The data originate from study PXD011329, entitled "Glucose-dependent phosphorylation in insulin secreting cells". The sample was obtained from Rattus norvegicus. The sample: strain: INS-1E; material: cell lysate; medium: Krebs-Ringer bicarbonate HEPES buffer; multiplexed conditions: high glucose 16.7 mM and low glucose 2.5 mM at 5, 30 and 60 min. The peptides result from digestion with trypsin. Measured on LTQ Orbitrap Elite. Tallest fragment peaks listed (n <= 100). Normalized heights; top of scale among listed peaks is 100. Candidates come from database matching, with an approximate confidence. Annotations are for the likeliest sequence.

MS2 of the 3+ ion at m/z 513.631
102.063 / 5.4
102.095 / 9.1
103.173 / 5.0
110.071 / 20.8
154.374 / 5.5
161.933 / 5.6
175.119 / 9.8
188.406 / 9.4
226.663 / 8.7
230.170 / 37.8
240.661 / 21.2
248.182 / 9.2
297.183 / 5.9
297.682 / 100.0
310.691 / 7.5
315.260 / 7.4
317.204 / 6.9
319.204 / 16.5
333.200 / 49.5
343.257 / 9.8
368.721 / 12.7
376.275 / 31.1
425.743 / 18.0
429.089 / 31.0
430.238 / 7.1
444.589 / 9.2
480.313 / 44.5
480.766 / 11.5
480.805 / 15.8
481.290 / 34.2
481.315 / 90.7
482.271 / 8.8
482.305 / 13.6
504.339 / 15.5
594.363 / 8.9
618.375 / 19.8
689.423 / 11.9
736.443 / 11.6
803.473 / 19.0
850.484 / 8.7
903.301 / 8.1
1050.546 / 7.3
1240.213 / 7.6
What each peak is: 110.071 -> imm. H, 230.170 -> whole tag, 240.661 -> b2^2, 297.682 -> b3^2, 315.260 -> a1, 333.200 -> b4^2, 343.257 -> b1, 368.721 -> b5^2, 376.275 -> y1, 425.743 -> b6^2, 480.313 -> b2, 504.339 -> y2, 594.363 -> b3, 618.375 -> y3, 689.423 -> y4, 736.443 -> b5, 803.473 -> y5, 850.484 -> b6
Ranking:
  [TMT6plex]-LHNAANANQK[TMT6plex] | 99%
Modified residues: a TMT 6/10/11-plex tag on the N-terminus and a TMT 6/10/11-plex tag on K10; Elemental formula: C60[13C]8H113N19[15N]2O19; Protein: CCR4-NOT transcription complex, subunit 3 (Cnot3, D3ZUV9); Position in protein: 32-41; Species: Rattus norvegicus; Order taken from the database: none